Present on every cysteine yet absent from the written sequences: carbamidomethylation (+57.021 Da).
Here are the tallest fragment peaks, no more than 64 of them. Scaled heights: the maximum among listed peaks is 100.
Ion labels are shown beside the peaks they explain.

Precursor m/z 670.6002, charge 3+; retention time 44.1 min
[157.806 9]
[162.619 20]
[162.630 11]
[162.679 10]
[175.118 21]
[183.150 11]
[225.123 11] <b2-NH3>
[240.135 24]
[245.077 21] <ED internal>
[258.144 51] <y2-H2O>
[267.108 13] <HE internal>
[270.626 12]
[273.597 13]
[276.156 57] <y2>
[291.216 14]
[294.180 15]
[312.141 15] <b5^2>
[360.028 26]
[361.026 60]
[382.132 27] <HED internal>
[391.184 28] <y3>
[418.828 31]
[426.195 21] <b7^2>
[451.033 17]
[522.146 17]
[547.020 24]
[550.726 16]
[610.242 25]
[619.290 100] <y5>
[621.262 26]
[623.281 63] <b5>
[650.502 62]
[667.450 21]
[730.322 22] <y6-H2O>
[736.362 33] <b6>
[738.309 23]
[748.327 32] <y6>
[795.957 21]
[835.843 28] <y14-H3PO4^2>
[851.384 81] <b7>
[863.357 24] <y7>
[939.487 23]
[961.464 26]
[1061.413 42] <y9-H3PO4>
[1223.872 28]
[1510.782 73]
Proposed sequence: LQHEDLDES[Phospho]DEDLDEK - firm
Modifications: phosphorylation on S9
Theoretical neutral mass: 2008.7787 Da
Mass error: +0.1 ppm
Explained intensity: 50%
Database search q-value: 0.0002
Neutral mass: 2008.779 Da
Order taken from the database: L1-D5, E8-S9, D12-L13, E15-K16

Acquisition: Sample: Carassius carassius. Peptides were produced with trypsin as the protease. MS used: Q Exactive.